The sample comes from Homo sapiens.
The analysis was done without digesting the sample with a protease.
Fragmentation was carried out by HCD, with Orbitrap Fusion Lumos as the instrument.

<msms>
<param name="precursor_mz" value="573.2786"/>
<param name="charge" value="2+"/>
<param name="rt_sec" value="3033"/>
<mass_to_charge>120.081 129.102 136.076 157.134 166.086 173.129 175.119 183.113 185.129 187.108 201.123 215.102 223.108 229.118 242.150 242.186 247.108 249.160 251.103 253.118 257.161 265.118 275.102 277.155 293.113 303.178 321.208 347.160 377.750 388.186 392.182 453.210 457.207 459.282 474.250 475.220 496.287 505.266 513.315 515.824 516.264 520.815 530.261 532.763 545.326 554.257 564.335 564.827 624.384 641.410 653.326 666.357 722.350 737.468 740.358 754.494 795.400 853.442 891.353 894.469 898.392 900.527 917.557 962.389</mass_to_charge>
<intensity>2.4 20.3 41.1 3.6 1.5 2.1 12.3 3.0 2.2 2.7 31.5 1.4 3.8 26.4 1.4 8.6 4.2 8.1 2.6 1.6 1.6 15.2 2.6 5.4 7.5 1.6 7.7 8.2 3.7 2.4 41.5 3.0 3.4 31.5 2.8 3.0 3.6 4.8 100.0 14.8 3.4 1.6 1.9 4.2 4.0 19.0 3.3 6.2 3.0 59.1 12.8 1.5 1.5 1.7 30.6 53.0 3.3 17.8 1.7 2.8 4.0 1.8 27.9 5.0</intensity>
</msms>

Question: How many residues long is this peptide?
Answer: Residues: 9.

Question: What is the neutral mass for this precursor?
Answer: 1144.543 Da, where the mass equals 2 times (m/z − 1.00728).

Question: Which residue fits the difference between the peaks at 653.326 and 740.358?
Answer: The gap is 87.032, which matches serine (S), residue mass 87.032.

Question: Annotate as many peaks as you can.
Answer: Y immonium (136.08), y1+ (175.12), a2+ (265.12), b2-H2O+ (275.10), b2+ (293.11), b3-H2O+ (388.19), y3+ (453.21), b4-H2O+ (475.22), y4+ (554.26), y5+ (653.33), y6-H2O+ (722.35), y6+ (740.36), y7+ (853.44)

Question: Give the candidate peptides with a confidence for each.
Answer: EYLSVTYDR (confident)

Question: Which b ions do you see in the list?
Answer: b2.